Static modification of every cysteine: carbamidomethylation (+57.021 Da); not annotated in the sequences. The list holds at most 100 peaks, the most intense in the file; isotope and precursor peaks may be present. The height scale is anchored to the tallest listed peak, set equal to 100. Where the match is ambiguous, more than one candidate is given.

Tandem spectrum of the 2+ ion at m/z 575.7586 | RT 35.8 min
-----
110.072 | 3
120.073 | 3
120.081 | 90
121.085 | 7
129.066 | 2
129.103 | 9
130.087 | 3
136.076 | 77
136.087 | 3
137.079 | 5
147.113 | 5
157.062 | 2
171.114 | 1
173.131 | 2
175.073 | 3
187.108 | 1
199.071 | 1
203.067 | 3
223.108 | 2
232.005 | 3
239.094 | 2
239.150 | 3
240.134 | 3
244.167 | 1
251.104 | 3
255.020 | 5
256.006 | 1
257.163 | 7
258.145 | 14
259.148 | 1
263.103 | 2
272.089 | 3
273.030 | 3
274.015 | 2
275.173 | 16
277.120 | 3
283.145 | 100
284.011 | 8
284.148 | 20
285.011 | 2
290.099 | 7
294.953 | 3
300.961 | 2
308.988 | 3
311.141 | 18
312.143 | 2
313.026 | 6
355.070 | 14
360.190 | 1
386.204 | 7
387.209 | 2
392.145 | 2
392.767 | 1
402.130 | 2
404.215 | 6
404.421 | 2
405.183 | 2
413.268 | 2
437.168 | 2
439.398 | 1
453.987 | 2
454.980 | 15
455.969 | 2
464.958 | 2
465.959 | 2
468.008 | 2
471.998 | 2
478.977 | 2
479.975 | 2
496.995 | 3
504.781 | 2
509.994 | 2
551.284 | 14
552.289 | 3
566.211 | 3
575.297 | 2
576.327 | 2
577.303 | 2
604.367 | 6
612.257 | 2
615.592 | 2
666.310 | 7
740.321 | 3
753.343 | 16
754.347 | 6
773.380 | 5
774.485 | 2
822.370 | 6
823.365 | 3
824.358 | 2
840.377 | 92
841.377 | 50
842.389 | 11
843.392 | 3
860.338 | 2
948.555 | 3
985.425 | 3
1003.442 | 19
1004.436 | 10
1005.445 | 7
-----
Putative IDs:
  FYSSDFEQK | 0.99
Precursor error: +4.2 ppm; Bonds covered: 8 of 8; Species: Homo sapiens; Order not fixed by the main ion series: none
Peaks accounted for: 147.11 (y1); 275.17 (y2); 404.22 (y3); 551.28 (y4); 666.31 (y5); 753.34 (y6); 840.38 (y7); 1003.44 (y8); 311.14 (b2); 129.10 (y1-H2O); 130.09 (y1-NH3); 257.16 (y2-H2O); 258.15 (y2-NH3); 386.20 (y3-H2O); 822.37 (y7-H2O); 985.43 (y8-H2O); 283.15 (a2); 157.06 (int SS-H2O); 175.07 (int SS); 203.07 (int SD); 223.11 (int YS-CO); 251.10 (int YS); 263.10 (int DF); 272.09 (int SSD-H2O); 277.12 (int FE); 290.10 (int SSD); 392.15 (int DFE); 437.17 (int SSDF); 120.08 (imm(F)); 136.08 (imm(Y)); 121.09 (imm(F) M+1); 137.08 (imm(Y) M+1); 259.15 (y2-NH3 M+1); 284.15 (a2 M+1); 312.14 (b2 M+1); 387.21 (y3-H2O M+1); 552.29 (y4 M+1); 754.35 (y6 M+1); 841.38 (y7 M+1)

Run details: Organism of origin: Homo sapiens. Fragmentation method: HCD.